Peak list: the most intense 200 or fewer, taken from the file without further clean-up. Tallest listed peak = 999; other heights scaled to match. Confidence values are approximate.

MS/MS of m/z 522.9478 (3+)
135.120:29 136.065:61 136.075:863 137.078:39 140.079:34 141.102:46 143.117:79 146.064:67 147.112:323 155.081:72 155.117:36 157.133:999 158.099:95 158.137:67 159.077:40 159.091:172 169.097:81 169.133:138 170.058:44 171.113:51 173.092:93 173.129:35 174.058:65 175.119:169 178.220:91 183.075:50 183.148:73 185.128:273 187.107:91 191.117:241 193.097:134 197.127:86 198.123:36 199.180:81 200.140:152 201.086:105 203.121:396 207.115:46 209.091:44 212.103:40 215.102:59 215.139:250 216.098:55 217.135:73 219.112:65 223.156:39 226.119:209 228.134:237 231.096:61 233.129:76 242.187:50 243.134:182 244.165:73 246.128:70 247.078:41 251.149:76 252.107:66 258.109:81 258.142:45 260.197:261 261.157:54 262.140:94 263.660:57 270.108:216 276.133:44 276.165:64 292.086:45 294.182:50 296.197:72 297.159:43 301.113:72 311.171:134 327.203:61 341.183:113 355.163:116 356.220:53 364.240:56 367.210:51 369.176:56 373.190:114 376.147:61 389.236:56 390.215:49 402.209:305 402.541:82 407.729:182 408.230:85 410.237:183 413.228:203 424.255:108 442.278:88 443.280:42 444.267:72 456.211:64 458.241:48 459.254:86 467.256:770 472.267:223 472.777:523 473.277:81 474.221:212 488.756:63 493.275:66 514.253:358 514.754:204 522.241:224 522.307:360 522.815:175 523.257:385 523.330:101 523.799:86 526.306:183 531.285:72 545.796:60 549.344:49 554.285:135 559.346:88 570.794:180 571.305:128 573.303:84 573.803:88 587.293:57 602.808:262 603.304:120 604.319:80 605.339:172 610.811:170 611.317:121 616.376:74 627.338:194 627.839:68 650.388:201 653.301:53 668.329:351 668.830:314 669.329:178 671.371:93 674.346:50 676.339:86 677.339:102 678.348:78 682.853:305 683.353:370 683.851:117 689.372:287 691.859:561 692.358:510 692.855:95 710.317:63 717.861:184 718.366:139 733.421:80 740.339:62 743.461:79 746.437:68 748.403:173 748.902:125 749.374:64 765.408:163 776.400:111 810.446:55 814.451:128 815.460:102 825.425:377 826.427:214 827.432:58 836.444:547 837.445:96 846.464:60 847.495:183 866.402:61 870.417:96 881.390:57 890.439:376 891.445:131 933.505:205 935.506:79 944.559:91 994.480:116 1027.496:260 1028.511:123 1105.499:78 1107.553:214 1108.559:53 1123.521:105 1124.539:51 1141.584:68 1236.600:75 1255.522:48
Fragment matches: y1 at 147.112, y2 at 260.197, y3 at 389.236, y5 at 616.376, y6 at 776.400, y7 at 890.439, y8 at 1027.496, y8(2+) at 514.253, y9(2+) at 570.794, y10(2+) at 627.338, y11(2+) at 691.859, y12(2+) at 748.403, b2 at 185.128, y2-H2O at 242.187, y11-H2O(2+) at 682.853, y11-NH3(2+) at 683.353, a2 at 157.133, internal LEL at 356.220, internal ELLH at 493.275, a2 M+1 at 158.137, y8(2+) M+1 at 514.754, y10(2+) M+1 at 627.839, y11-NH3(2+) M+1 at 683.851, y11(2+) M+1 at 692.358, y11(2+) M+2 at 692.855, y12(2+) M+1 at 748.902, y7 M+1 at 891.445
Top hit: ALELLHNC(+57.02)VQELK
Probability: 99%
Competing matches: none close
Modifications: carbamidomethylation on C8; Chemical formula: C68H115N19O21S; Calculated mass: 1565.8236 Da; Mass error: -1.3 ppm; Bonds covered: 11 of 12; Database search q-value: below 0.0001; Protein match: Trafficking protein particle complex subunit 10 (TRAPPC10, P48553); Species: Homo sapiens

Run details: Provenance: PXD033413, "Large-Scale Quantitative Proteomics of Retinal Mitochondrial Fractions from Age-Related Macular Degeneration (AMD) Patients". The sample was prepared from Homo sapiens. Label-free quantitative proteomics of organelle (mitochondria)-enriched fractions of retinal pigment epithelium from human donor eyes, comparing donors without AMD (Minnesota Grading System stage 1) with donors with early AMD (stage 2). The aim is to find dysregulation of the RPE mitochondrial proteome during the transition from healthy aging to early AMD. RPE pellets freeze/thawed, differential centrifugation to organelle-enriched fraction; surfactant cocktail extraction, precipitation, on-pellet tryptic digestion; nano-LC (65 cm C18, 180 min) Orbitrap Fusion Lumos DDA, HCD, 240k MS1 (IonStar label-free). Sample conditions: material: retinal pigment epithelium, organelle-enriched fraction; clinical group: early AMD (Minnesota Grading System stage 2). Proteolysis: trypsin. For these measurements the instrument was Orbitrap Fusion Lumos.